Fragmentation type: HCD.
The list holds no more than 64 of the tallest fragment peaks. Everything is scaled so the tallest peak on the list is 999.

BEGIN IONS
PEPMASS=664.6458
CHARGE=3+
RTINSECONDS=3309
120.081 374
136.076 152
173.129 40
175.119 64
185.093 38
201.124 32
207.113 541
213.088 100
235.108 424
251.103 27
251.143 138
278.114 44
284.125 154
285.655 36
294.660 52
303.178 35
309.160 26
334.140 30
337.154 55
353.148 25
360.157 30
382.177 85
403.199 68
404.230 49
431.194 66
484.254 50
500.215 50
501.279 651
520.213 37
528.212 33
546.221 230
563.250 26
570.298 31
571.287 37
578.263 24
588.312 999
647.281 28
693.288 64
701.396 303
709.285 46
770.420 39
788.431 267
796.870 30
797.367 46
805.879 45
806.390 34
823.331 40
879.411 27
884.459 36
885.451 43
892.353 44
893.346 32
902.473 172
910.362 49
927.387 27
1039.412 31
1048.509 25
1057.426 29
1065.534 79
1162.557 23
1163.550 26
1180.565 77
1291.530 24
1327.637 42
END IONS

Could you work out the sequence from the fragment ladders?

Precursor record: m/z 664.6458 | charge 3+ | neutral mass 1990.916 Da.

y ladder, starting at 19.018 for water plus a proton, read from the C-terminus:
y1 175.119: +156.101 = R
y2 303.178: +128.059 = Q
y3 404.230: +101.052 = T
y4 501.279: +97.049 = P
y5 588.312: +87.033 = S
y6 701.396: +113.084 = L/I
y7 788.431: +87.035 = S
y8 902.473: +114.042 = N
y9 1065.534: +163.061 = Y
y10 1180.565: +115.031 = D
y11 1327.637: +147.072 = F
Difference between MH+ and the last y ion: 664.29 = a gap, not read here

b ions, from the N-terminus, starting at a proton (1.007):
b2 235.108: +234.101 = a gap, perhaps A + Y, or F + S, or H + P
b3 382.177: +147.069 = F
b(n) 927.387: +545.210 = a gap, not read here
b(n) 1291.530: +364.143 = a gap, not read here

Given the precursor mass, the b ion at 382.177 and the y ion at 1327.637 break bonds that are 283.12 apart: a gap, perhaps P + W

Sequence with mass gaps: <gap 234.101>F<gap 283.12>FDYNSLSPTQR. Any L could be I.

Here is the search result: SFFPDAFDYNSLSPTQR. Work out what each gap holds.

SF accounts for the 234.101 gap (calc. 234.100).
PDA accounts for the 283.12 gap (calc. 283.117).
The whole peptide comes to 1990.906 Da, against 1990.916 measured.

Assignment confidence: 99%
Interpreted peaks: 588.31 [y5]; 501.28 [y4]; 207.11 [a2]; 235.11 [b2]; 120.08 [immonium F]; 701.40 [y6]; 788.43 [y7]; 546.22 [internal PDAFD]; 902.47 [y8]; 284.13 [internal PDA]; 136.08 [immonium Y]; 251.14 [y4^2]; 213.09 [internal PD]; 382.18 [b3]; 1065.53 [y9]; 1180.57 [y10]; 431.19 [internal FPDA]; 175.12 [y1]; 294.66 [y5^2]; 484.25 [y4-NH3]; 404.23 [y3]; 797.37 [y14-NH3^2]; 709.29 [internal PDAFDY]; 805.88 [y14^2]; 278.11 [internal YN]; 885.45 [y8-NH3]; 1327.64 [y11]; 173.13 [internal SL-CO]; 770.42 [y7-H2O]; 185.09 [internal SP]; 571.29 [y5-NH3]; 285.66 [y5-H2O^2]; 884.46 [y8-H2O]; 303.18 [y2]; 201.12 [internal SL]; 570.30 [y5-H2O]; 360.16 [internal FPD]; 334.14 [internal DAF]; 796.87 [y14-H2O^2]; 647.28 [b6-H2O]; 927.39 [b8]; 879.41 [y15^2]; 1163.55 [y10-H2O+i]; 1048.51 [y9-NH3]; 1291.53 [b11]; 1162.56 [y10-H2O]